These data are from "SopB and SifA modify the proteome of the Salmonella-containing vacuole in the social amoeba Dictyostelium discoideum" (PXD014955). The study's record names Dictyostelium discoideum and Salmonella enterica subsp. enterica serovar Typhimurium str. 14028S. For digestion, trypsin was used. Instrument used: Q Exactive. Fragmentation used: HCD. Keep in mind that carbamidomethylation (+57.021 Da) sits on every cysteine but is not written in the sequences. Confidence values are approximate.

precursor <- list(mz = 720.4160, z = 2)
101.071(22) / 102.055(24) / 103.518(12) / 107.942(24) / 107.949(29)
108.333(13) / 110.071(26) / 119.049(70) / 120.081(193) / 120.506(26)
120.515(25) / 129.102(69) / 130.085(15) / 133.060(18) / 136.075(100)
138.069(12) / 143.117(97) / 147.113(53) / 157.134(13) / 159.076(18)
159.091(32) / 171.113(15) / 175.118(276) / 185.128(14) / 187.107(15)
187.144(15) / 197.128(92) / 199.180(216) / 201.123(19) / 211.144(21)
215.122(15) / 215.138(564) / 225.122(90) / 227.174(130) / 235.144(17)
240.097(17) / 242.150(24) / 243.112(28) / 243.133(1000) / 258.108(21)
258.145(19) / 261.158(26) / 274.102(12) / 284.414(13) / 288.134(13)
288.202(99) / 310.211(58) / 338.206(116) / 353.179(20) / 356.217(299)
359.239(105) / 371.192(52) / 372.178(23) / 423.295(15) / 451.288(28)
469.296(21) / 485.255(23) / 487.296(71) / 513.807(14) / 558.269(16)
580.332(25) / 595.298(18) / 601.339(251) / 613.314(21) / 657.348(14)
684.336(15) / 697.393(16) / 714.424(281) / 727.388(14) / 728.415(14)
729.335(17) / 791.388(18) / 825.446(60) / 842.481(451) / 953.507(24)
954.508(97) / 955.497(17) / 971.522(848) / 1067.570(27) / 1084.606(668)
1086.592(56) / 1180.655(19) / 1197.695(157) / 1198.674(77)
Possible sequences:
1. ELIIEQLNQAIR - 0.99
Modified residues: none | Intensity explained: 78% | Cleavages seen: 10 of 11 | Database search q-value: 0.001 | Stretches of unproven order: E1-L2
Assignments:
  101.07 Q immonium
  102.06 a1
  157.13 int AI-CO
  175.12 y1
  185.13 int AI
  199.18 int LI-CO
  215.14 a2
  225.12 b2-H2O
  227.17 int LI
  240.10 int EQ-H2O
  242.15 int QL
  243.13 b2
  258.11 int EQ
  288.20 y2
  338.21 b3-H2O
  353.18 int IEQ-H2O
  356.22 b3
  359.24 y3
  371.19 int IEQ
  451.29 b4-H2O
  469.30 b4
  487.30 y4
  580.33 b5-H2O
  601.34 y5
  697.39 y6-NH3
  714.42 y6
  825.45 y7-NH3
  842.48 y7
  953.51 y8-H2O
  971.52 y8
  1067.57 y9-NH3
  1084.61 y9
  1180.66 y10-NH3
  1197.70 y10